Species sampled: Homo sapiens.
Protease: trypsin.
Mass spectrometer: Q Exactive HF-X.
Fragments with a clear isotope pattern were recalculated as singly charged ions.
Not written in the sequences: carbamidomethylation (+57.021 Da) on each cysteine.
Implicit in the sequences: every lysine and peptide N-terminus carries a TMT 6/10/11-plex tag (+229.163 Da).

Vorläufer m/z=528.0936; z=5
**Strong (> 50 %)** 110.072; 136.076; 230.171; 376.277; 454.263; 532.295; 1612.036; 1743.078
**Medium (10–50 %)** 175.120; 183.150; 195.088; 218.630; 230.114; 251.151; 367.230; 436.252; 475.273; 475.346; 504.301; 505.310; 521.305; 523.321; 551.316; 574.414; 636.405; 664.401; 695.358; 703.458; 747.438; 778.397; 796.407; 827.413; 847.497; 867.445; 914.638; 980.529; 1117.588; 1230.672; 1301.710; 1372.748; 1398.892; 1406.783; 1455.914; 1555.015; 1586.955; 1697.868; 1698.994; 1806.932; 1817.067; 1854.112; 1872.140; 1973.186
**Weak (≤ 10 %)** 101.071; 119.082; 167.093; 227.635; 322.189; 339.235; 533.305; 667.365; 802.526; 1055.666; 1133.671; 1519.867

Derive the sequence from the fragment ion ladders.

For precursor m/z 528.0936 and charge 5+: neutral mass 2635.432 Da.

The y series goes from the C-terminus, and its starting value is water plus a proton (19.018):
y1 376.277: +357.259 = K(+229.16)
y2 475.346: +99.069 = V
y3 574.414: +99.068 = V
y4 703.458: +129.044 = E
y5 802.526: +99.068 = V
y 1133.671: +331.145 = a stretch that the mass alone does not identify
y 1406.783: +273.112 = perhaps C(+57.02) + L/I, or S + W (order unknown)
y 1519.867: +113.084 = L/I
From the final y ion to the whole peptide (MH+): 1116.57 = a stretch that the mass alone does not identify

From the N-terminus, the b series, with one proton (1.007) as its origin:
b 475.273: +474.266 = perhaps M + N, after taking off the terminal +229.16 (order unknown)
b 532.295: +57.022 = G
b 695.358: +163.063 = Y
b 796.407: +101.049 = T
b 867.445: +71.038 = A
b 980.529: +113.084 = L/I
b 1117.588: +137.059 = H
b 1230.672: +113.084 = L/I
b 1301.710: +71.038 = A
b 1372.748: +71.038 = A
b 1697.868: +325.120 = a stretch that the mass alone does not identify

Given the precursor mass, the b ion at 1372.748 and the y ion at 1133.671 break bonds that are 131.03 apart: M
Given the precursor mass, the b ion at 1697.868 and the y ion at 1133.671 break bonds that are 194.09 apart: perhaps G + H, or P + P (order unknown)
Given the precursor mass, the b ion at 1697.868 and the y ion at 802.526 break bonds that are 137.05 apart: H

So far the sequence reads [474.266 Da]GYTALHLAAM[194.09 Da]HVEVVK, with masses in place of the unread parts. Read L as L or I.

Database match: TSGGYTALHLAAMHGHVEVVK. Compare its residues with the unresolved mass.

- [TMT6plex]-TSG: calculated 474.264, observed 474.266
- HG: calculated 194.080, observed 194.09
Calculated mass 2635.431 Da; observed 2635.432 Da.

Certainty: almost certain
Ion assignments:
- 110.07: imm(H)
- 376.28: y1
- 136.08: imm(Y)
- 230.17: cleaved tag
- 532.30: b4
- 475.35: y2
- 1117.59: b9
- 574.41: y3
- 980.53: b8
- 1372.75: b12
- 475.27: b3
- 695.36: b5
- 703.46: y4
- 867.45: b7
- 1301.71: b11
- 1406.78: y11
- 778.40: b6-H2O
- 796.41: b6
- 1697.87: b15
- 504.30: a4
- 1230.67: b10
- 802.53: y5
- 667.37: a5
- 322.19: internal ALH
- 1133.67: y8
- 1519.87: y12